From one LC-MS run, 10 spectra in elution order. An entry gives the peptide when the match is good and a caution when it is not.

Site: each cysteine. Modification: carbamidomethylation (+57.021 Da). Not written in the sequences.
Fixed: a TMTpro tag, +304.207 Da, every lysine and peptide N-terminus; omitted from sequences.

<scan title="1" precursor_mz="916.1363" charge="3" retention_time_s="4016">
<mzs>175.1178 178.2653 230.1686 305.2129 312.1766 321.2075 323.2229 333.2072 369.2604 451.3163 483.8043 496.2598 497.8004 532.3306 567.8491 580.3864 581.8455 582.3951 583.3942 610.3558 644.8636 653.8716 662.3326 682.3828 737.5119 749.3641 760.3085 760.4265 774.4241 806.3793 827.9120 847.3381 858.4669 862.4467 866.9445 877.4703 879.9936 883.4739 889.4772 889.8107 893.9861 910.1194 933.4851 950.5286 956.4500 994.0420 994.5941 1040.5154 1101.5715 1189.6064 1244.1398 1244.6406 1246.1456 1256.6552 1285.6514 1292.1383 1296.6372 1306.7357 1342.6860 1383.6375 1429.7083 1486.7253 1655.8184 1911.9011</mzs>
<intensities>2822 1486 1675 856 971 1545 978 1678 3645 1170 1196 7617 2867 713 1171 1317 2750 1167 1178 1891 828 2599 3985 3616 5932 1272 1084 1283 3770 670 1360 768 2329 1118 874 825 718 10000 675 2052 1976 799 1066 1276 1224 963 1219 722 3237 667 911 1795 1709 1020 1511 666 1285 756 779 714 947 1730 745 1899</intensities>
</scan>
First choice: KPCPAGSGPSPAALSPS[+79.9663]PSHR [99%]
PTMs: phosphorylation on S17; Explained intensity: 71%; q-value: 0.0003; Observed mass: 2745.387 Da
Labelled peaks:
- 883.4739: parent-H3PO4 3+
- 496.2598: y(4)
- 737.5119: b(1)
- 662.3326: y(6)-H3PO4
- 774.4241: b(10) 2+
- 369.2604: b(1) 2+
- 682.3828: b(8) 2+
- 1101.5715: y(11)-H3PO4
- 497.8004: b(3) 2+
- 175.1178: y(1)
- 581.8455: b(5) 2+
- 653.8716: b(7) 2+
- 858.4669: b(12) 2+
- 893.9861: b(13) 2+
- 1911.9011: y(20)-H3PO4
- 610.3558: b(6) 2+
- 1486.7253: y(16)-H3PO4
- 1285.6514: y(13)-H3PO4
- 827.9120: y(18)-H3PO4 2+
- 950.5286: b(14) 2+
- 749.3641: y(7)-H3PO4
- 956.4500: y(20)-H3PO4 2+
- 994.5941: b(3)
- 862.4467: y(8)-H3PO4
- 760.3085: y(6)
- 933.4851: y(9)-H3PO4
- 312.1766: y(2)
- 994.0420: b(15) 2+
- 1429.7083: y(15)-H3PO4
- 305.2129: tag ion
- 644.8636: b(7)-H2O 2+
- 1342.6860: y(14)-H3PO4
- 847.3381: y(7)
- 1306.7357: b(7)
- 1383.6375: y(13)

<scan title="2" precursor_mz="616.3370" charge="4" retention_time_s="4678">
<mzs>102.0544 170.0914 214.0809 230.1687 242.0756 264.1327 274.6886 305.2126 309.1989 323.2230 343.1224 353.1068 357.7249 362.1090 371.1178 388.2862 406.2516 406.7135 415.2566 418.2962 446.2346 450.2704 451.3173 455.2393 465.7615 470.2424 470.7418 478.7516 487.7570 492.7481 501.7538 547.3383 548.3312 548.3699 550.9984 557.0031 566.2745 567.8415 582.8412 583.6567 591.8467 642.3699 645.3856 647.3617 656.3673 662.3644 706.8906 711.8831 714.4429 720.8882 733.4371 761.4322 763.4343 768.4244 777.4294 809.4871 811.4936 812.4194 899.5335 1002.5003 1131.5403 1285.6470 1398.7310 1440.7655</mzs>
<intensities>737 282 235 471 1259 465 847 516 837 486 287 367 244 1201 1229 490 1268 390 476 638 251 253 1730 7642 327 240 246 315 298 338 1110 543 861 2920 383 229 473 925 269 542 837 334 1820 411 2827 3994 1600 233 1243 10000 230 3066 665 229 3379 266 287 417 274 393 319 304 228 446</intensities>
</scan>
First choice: ARPAQAPVSEELPPS[+79.9663]PK [99%]
PTMs: phosphorylation on S15; Explained intensity: 61%; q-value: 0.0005; Observed mass: 2461.319 Da
Labelled peaks:
- 720.8882: b(11) 2+
- 455.2393: y(5) 2+
- 777.4294: b(12) 2+
- 548.3699: y(2)
- 656.3673: b(10) 2+
- 451.3173: y(1)
- 406.2516: y(5)-H3PO4 2+
- 714.4429: y(4)-H3PO4
- 362.1090: internal PPS[+79.9663]
- 548.3312: b(8) 2+
- 274.6886: y(2) 2+
- 309.1989: y(3)-H3PO4 2+
- 591.8467: b(9) 2+
- 102.0544: immonium E
- 305.2126: tag ion
- 1440.7655: b(11)
- 812.4194: y(4)
- 647.3617: b(10)-H2O 2+
- 406.7135: y(4) 2+
- 811.4936: y(5)-H3PO4
- 899.5335: b(6)
- 582.8412: b(9)-H2O 2+
- 450.2704: b(6) 2+
- 446.2346: y(5)-H2O 2+
- 357.7249: y(4)-H3PO4 2+
- 711.8831: b(11)-H2O 2+
- 768.4244: b(12)-H2O 2+

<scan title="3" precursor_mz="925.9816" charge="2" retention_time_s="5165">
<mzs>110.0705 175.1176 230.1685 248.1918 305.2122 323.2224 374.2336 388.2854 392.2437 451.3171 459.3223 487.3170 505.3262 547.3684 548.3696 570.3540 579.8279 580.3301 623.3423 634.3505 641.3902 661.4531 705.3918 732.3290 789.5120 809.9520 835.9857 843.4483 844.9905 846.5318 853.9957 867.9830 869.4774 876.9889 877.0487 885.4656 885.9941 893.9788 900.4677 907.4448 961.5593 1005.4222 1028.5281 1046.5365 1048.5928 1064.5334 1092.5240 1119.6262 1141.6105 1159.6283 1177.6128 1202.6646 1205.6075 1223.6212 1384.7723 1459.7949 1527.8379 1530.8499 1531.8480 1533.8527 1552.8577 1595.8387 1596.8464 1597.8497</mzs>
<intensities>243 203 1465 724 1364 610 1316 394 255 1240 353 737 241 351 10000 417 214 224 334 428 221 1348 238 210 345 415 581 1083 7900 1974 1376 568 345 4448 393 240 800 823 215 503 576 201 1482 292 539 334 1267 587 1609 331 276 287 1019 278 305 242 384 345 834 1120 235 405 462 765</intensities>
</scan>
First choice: S[+79.9663]LM[+15.9949]ASDGQLPK [95%]
PTMs: phosphorylation on S1 and oxidation on M3; Explained intensity: 47%; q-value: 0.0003; Observed mass: 1849.949 Da
Labelled peaks:
- 548.3696: y(2)
- 876.9889: parent-H3PO4 2+
- 846.5318: y(5)
- 305.2122: tag ion
- 661.4531: y(3)
- 1092.5240: b(8)-H3PO4
- 451.3171: y(1)
- 1205.6075: b(9)-H3PO4
- 893.9788: parent-CH4SO 2+
- 487.3170: b(2)-H3PO4
- 1119.6262: y(8)
- 961.5593: y(6)
- 1048.5928: y(7)
- 907.4448: b(6)-H3PO4
- 634.3505: b(3)-H3PO4
- 789.5120: y(4)
- 1202.6646: y(9)-CH4SO
- 705.3918: b(4)-H3PO4
- 732.3290: b(3)
- 1005.4222: b(6)

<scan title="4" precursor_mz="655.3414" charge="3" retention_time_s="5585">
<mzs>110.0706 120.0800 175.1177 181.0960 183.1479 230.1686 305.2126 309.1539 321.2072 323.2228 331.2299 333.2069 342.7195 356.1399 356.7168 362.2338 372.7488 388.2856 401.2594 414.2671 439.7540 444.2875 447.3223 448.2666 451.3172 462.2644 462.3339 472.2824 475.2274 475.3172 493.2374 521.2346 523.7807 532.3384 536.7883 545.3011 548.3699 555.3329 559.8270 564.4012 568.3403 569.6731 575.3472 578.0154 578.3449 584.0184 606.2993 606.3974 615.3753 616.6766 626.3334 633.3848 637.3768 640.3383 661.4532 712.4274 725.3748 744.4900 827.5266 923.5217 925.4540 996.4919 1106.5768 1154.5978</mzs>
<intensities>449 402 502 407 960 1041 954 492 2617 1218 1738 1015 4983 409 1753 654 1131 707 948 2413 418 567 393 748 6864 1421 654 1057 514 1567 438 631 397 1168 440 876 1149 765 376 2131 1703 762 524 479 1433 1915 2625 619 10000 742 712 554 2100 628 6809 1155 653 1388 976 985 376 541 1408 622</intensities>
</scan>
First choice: GIGT[+79.9663]PPNTT[+79.9663]PIK [98%]
PTMs: phosphorylation on T4 and phosphorylation on T9; Explained intensity: 45%; Observed mass: 1963.002 Da
Labelled peaks:
- 615.3753: b(4)-H3PO4
- 451.3172: y(1)
- 661.4532: y(3)
- 564.4012: y(2)
- 331.2299: y(3) 2+
- 475.3172: b(2)
- 744.4900: y(4)-H3PO4
- 532.3384: b(3)
- 712.4274: b(5)-H3PO4
- 372.7488: y(4)-H3PO4 2+
- 923.5217: b(7)-H3PO4
- 305.2126: tag ion
- 626.3334: y(8) 2+
- 362.2338: b(1)
- 1154.5978: y(7)
- 309.1539: internal PPN
- 447.3223: a(2)

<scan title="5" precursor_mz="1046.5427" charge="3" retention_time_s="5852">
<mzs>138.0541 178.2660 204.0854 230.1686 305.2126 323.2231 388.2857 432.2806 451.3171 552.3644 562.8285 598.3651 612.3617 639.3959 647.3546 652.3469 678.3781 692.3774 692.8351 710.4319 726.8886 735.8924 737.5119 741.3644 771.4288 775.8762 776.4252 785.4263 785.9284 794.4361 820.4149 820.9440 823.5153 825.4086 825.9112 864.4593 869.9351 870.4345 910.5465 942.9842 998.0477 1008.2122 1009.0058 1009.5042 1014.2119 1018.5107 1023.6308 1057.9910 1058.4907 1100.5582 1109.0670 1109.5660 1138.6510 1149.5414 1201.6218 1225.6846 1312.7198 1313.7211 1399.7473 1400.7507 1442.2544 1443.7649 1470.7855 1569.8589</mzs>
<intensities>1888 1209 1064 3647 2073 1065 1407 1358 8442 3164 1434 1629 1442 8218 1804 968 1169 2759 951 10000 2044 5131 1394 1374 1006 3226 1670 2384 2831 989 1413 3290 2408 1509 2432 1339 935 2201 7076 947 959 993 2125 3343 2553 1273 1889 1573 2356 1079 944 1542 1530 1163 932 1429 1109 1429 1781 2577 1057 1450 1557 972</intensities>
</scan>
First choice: KGS[+79.9663]SSSVCSVASSSDISLASTK [60%]; alternatively KGSSSS[+79.9663]VCSVASSSDISLASTK [20%]; alternatively KGSSS[+79.9663]SVCSVASSSDISLASTK [10%]; alternatively KGSS[+79.9663]SSVCSVASSSDISLASTK [5%]
Observed mass: 3136.606 Da
Labelled peaks under the best match:
- 710.4319: y(4)
- 451.3171: y(1)
- 639.3959: y(3)
- 910.5465: y(6)
- 735.8924: y(12) 2+
- 1009.5042: b(15)-H3PO4 2+ 13C
- 820.9440: b(11)-H3PO4 2+
- 775.8762: b(9)-H2O 2+
- 552.3644: y(2)
- 785.9284: y(13) 2+ 13C
- 692.3774: b(8)-H3PO4 2+
- 1400.7507: y(11) 13C
- 825.9112: b(10)-H2O 2+ 13C
- 823.5153: y(5)
- 785.4263: y(13) 2+
- 1058.4907: b(15) 2+ 13C
- 1009.0058: b(15)-H3PO4 2+
- 305.2126: tag ion
- 726.8886: y(12)-H2O 2+
- 1023.6308: y(7)
- 1399.7473: y(11)
- 776.4252: y(13)-H2O 2+
- 1057.9910: b(15) 2+
- 1470.7855: y(12)
- 1109.5660: b(17)-H3PO4 2+ 13C
- 1138.6510: y(8)
- 825.4086: b(10)-H2O 2+
- 612.3617: b(7)-H3PO4 2+
- 562.8285: b(6)-H3PO4 2+
- 1225.6846: y(9)
- 1313.7211: y(10) 13C
- 737.5119: b(1)
- 741.3644: b(8) 2+
- 432.2806: b(3)-H3PO4 2+
- 864.4593: b(12)-H3PO4 2+
- 1149.5414: b(17)-NH3 2+
- 1312.7198: y(10)
- 1569.8589: y(13)
- 652.3469: b(7)-H2O 2+
- 1109.0670: b(17)-H3PO4 2+
- 869.9351: b(11) 2+

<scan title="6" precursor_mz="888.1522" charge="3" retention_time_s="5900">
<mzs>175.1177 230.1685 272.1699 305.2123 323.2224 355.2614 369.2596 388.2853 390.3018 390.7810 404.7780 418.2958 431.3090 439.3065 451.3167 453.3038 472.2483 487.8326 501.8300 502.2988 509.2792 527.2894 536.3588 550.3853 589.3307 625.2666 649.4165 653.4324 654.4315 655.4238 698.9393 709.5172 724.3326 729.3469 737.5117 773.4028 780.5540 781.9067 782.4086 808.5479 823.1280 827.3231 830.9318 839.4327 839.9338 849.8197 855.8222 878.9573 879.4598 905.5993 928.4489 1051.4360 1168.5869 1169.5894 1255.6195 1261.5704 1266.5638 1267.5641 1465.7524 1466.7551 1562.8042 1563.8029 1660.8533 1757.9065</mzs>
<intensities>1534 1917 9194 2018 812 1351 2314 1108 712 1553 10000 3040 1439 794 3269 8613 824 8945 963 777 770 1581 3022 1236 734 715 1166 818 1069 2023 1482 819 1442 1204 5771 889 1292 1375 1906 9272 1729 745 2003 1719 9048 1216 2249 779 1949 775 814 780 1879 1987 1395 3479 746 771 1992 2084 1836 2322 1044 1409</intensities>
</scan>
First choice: KAPPPPISPTQLSDVSS[+79.9663]PR [90%]; alternatively KAPPPPISPTQLSDVS[+79.9663]SPR [5%]
PTMs: phosphorylation on S17; Explained intensity: 57%; Observed mass: 2661.435 Da
Labelled peaks under the best match:
- 404.7780: b(2) 2+
- 808.5479: b(2)
- 272.1699: y(2)
- 453.3038: b(3) 2+
- 737.5117: b(1)
- 1563.8029: y(15)-H3PO4 13C
- 369.2596: b(1) 2+
- 1466.7551: y(14)-H3PO4 13C
- 655.4238: b(7) 2+
- 305.2123: tag ion
- 1465.7524: y(14)-H3PO4
- 1169.5894: y(11)-H3PO4 13C
- 782.4086: y(15)-H3PO4 2+ 13C
- 1168.5869: y(11)-H3PO4
- 1562.8042: y(15)-H3PO4
- 527.2894: y(5)-H3PO4
- 175.1177: y(1)
- 698.9393: b(8) 2+
- 1255.6195: y(12)-H3PO4
- 781.9067: y(15)-H3PO4 2+
- 780.5540: a(2)
- 729.3469: y(7)-H3PO4
- 501.8300: b(4) 2+
- 709.5172: a(1)
- 1051.4360: y(9)-NH3
- 878.9573: y(17)-H3PO4 2+
- 502.2988: internal PPPPI
- 905.5993: b(3)
- 1267.5641: y(11) 13C
- 1266.5638: y(11)
- 827.3231: y(7)
- 589.3307: internal PPPPIS
- 625.2666: y(5)

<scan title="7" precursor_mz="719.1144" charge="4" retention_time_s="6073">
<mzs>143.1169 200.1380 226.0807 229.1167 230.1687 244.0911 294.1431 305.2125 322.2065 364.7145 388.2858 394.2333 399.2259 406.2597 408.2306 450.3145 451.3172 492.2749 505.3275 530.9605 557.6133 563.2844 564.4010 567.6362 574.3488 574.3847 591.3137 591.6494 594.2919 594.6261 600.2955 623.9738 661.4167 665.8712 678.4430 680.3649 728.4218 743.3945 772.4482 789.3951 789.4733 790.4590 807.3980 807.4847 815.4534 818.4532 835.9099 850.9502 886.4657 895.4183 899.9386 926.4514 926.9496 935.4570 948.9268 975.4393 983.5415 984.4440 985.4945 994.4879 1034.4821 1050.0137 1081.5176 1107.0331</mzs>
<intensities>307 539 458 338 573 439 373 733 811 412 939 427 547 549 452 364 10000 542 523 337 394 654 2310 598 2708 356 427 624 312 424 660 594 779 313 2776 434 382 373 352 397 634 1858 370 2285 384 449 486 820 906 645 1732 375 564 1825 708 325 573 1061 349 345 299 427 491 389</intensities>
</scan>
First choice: TVS[+79.9663]PGSVS[+79.9663]PIHGQGQAVENLK [98%]
PTMs: phosphorylation on S3 and phosphorylation on S8; Explained intensity: 65%; Observed mass: 2872.428 Da
Labelled peaks:
- 451.3172: y(1)
- 678.4430: y(3)
- 574.3488: b(3)-H3PO4
- 564.4010: y(2)
- 807.4847: y(4)
- 790.4590: y(4)-NH3
- 935.4570: b(16)-H3PO4 2+
- 899.9386: b(15)-H3PO4 2+
- 984.4440: b(16) 2+
- 661.4167: y(3)-NH3
- 305.2125: tag ion
- 948.9268: b(15) 2+
- 895.4183: b(6)-H2O
- 789.4733: y(4)-H2O
- 406.2597: b(1)
- 505.3275: b(2)
- 1081.5176: b(8)-H3PO4
- 835.9099: b(14)-H3PO4 2+
- 226.0807: internal EN-H2O
- 244.0911: internal EN
- 815.4534: b(6)-H3PO4
- 728.4218: b(5)-H3PO4
- 807.3980: b(13)-H3PO4 2+
- 994.4879: b(7)-H2O
- 229.1167: internal VE
- 975.4393: b(16)-H2O 2+

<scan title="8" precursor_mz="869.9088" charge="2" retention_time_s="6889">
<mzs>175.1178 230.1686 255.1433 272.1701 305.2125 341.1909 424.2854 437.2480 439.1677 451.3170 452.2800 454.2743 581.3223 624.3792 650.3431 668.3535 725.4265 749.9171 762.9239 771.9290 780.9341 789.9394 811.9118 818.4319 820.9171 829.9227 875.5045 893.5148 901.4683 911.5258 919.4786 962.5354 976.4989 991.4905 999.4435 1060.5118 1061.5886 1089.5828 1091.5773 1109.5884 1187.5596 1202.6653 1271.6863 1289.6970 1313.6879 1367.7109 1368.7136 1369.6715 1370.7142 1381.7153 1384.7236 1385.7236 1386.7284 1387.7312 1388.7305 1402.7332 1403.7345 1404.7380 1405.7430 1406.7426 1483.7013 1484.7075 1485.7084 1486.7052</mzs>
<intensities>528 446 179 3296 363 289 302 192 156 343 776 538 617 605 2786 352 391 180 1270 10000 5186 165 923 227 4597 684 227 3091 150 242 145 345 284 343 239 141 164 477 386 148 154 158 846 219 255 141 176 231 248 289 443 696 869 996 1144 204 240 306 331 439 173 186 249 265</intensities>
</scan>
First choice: FES[+79.9663]PATGILS[+79.9663]PR [99%]
PTMs: phosphorylation on S3 and phosphorylation on S10; Explained intensity: 41%; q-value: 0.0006; Observed mass: 1737.803 Da
Labelled peaks:
- 820.9171: parent-H3PO4 2+
- 272.1701: y(2)
- 893.5148: y(9)-H3PO4
- 650.3431: b(3)-H3PO4
- 452.2800: b(1)
- 581.3223: b(2)
- 624.3792: y(6)-H3PO4
- 454.2743: y(4)-H3PO4
- 175.1178: y(1)
- 1089.5828: b(8)-H3PO4
- 725.4265: y(7)-H3PO4
- 305.2125: tag ion
- 991.4905: y(9)
- 424.2854: a(1)
- 341.1909: y(3)-H3PO4
- 976.4989: b(7)-H3PO4
- 999.4435: b(6)-H2O
- 1369.6715: b(10)-H3PO4
- 818.4319: b(5)-H3PO4
- 255.1433: y(2)-NH3
- 1202.6653: b(9)-H3PO4
- 439.1677: y(3)
- 1187.5596: b(8)
- 919.4786: b(6)-H3PO4
- 1060.5118: y(10)-H3PO4

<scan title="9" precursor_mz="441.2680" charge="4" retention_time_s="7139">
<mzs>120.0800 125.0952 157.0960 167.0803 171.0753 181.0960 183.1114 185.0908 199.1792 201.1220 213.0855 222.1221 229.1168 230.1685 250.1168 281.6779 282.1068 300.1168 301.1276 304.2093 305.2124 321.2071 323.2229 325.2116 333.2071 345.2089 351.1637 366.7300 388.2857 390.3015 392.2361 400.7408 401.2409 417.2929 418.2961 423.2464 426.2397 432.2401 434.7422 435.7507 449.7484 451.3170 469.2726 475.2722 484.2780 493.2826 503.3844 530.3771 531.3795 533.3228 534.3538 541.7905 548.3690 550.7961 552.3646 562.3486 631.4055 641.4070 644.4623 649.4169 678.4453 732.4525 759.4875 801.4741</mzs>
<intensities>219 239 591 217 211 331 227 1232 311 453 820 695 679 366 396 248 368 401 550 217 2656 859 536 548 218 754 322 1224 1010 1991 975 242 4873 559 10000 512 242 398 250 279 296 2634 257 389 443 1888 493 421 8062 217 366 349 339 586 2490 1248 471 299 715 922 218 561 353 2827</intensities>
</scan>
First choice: unassigned
Observed mass: 1761.043 Da

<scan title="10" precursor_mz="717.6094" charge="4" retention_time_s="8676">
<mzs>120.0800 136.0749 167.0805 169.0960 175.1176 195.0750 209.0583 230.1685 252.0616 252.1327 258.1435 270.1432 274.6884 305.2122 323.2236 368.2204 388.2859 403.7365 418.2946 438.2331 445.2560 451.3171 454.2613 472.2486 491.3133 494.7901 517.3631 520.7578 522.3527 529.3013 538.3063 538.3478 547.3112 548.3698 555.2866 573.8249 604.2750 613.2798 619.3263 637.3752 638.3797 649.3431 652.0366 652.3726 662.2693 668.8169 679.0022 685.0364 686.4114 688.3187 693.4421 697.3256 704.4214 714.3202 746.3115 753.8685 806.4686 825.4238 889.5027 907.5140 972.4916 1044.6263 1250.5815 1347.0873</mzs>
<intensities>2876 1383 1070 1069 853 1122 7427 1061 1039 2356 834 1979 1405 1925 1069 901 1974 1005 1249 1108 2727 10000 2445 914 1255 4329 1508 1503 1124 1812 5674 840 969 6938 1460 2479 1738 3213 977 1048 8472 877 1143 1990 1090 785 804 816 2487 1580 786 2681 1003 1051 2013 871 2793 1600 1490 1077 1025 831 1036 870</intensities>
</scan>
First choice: SVFPATVSAVLPAPS[+79.9663]PCSS[+79.9663]PK [70%]; alternatively SVFPATVSAVLPAPS[+79.9663]PCS[+79.9663]SPK [25%]
Observed mass: 2866.408 Da
Labelled peaks under the best match:
- 451.3171: y(1)
- 638.3797: b(3)
- 548.3698: y(2)
- 613.2798: y(8)-H3PO4 2+
- 120.0800: immonium F
- 806.4686: b(5)
- 697.3256: y(10)-H3PO4 2+
- 252.1327: internal PAT-H2O
- 746.3115: y(10) 2+
- 270.1432: internal PAT
- 305.2122: tag ion
- 889.5027: b(6)-H2O
- 274.6884: y(2) 2+
- 491.3133: b(2)
- 662.2693: y(8) 2+
- 907.5140: b(6)
- 704.4214: y(4)-H3PO4
- 753.8685: y(11)-H3PO4 2+
- 258.1435: internal VSA

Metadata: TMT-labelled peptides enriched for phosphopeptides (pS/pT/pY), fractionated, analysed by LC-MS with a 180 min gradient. Recorded for this sample: fraction: 6. Digestion enzyme: trypsin. The peptide ions were fragmented by HCD.